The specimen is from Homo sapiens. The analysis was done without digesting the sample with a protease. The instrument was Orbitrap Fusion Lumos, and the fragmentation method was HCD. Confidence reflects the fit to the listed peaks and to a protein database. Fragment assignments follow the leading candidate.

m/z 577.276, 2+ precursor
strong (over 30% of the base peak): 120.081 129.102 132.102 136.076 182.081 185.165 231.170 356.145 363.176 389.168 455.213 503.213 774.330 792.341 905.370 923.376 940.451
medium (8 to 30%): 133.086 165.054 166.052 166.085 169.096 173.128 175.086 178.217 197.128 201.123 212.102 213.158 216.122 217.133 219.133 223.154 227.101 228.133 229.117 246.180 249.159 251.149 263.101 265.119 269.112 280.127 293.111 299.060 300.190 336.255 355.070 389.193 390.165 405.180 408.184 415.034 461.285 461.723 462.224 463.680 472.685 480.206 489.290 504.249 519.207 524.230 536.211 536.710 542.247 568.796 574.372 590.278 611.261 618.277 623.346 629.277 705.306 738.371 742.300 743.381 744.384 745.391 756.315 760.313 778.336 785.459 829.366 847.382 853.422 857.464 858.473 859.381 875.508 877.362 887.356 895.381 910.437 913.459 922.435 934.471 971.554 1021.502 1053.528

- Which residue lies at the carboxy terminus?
  The residue is leucine or isoleucine (L/I).

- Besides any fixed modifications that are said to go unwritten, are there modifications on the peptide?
  None.

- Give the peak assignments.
  132.102 -> y1, 136.076 -> immonium Y, 774.330 -> b7-H2O, 792.341 -> b7, 231.170 -> y2, 356.145 -> PEE internal, 923.376 -> b8, 455.213 -> PEEV internal, 905.370 -> b8-H2O, 618.277 -> b5, 542.247 -> PEEVS internal, 519.207 -> b4, 405.180 -> VSSM internal, 590.278 -> a5, 895.381 -> a8, 213.158 -> y2-H2O, 705.306 -> b6, 390.165 -> b3, 629.277 -> PEEVSS internal

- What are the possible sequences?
  YPEEVSSMVL
Reliability: very high

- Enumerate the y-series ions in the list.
  y1 and y2.

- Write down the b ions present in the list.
  b3, b4, b5, b6, b7 and b8.

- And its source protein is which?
  Heat shock cognate 71 kDa protein (HSPA8, P11142), residues 115 to 124.